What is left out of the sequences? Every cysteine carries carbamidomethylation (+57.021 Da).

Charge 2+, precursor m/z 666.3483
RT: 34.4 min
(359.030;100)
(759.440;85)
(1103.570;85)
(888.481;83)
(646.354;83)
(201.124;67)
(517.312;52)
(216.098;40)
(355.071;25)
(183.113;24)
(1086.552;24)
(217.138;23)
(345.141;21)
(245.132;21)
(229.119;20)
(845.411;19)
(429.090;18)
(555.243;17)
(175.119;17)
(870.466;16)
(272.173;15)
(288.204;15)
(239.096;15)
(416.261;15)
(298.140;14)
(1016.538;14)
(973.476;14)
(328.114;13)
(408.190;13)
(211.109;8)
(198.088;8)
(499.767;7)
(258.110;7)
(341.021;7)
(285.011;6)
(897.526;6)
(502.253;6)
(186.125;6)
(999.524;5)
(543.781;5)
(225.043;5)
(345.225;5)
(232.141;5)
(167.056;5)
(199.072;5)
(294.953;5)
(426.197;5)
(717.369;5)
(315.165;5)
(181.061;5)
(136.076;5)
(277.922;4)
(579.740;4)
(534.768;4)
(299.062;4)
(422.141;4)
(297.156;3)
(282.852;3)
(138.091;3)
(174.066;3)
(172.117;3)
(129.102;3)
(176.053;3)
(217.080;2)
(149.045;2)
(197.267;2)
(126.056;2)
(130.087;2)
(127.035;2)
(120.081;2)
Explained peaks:
y_6 759.440
y_9 1103.570
y_7 888.481
y_5 646.354
a_2 201.124
y_4 517.312
internal-SQ 216.098
y_9-NH3 1086.552
internal-SQE 345.141
b_2 229.119
b_5-H2O 555.243
y_1 175.119
y_7-H2O 870.466
y_2 288.204
y_3 416.261
b_3-H2O 298.140
y_8 1016.538
b_2-H2O 211.109
internal-SQ-H2O 198.088
y_8-H2O++ 499.767
internal-QE 258.110
y_9-NH3++ 543.781
b_4-H2O 426.197
y_5-NH3++ 315.165
Best candidate: Q[+0.9840]VSQELETQLR, 0.98
Formula: C55H94N16O22 | Monoisotopic mass: 1330.6729 Da | Bond coverage: 9 of 10 | Residues whose order the peaks leave open: Q1-V2

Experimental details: The sample derives from Homo sapiens. Note that fragmentation was by HCD.